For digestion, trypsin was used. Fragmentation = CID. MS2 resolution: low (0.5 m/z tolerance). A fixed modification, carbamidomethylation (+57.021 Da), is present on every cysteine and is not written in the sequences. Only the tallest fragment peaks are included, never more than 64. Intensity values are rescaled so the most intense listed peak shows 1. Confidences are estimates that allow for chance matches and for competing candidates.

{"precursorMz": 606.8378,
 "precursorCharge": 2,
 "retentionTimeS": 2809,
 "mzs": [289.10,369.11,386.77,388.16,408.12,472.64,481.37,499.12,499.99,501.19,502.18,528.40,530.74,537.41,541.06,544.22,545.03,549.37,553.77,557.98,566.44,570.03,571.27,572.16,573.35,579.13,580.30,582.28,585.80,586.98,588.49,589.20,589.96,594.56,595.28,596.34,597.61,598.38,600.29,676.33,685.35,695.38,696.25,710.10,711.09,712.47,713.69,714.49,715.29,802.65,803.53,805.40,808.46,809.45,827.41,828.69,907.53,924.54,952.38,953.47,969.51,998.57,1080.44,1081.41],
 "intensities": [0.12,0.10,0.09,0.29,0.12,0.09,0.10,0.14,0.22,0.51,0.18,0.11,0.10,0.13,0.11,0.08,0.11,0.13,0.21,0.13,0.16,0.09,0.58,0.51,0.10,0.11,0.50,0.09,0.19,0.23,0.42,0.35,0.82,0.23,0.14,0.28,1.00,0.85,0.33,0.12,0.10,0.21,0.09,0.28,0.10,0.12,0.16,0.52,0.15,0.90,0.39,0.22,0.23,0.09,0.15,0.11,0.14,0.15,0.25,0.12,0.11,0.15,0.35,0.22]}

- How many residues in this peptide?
  11 residues in total.

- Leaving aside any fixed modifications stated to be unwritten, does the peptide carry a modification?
  Negative.

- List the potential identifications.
  VDGNLNVLVNR
Confidence: almost certain, 99%
Also possible: none close

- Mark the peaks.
  prec-18^2 at 597.61; y6 at 714.49; y4 at 501.19; y5 at 600.29; y3 at 388.16; y9^2 at 499.99; y4 M+1 at 502.18; y7 at 827.41; y6 M+1 at 715.29; y9 at 998.57; b9 at 924.54; b5 at 499.12; b6-18 at 595.28; y2 at 289.10; b7 at 712.47; b4-17 at 369.11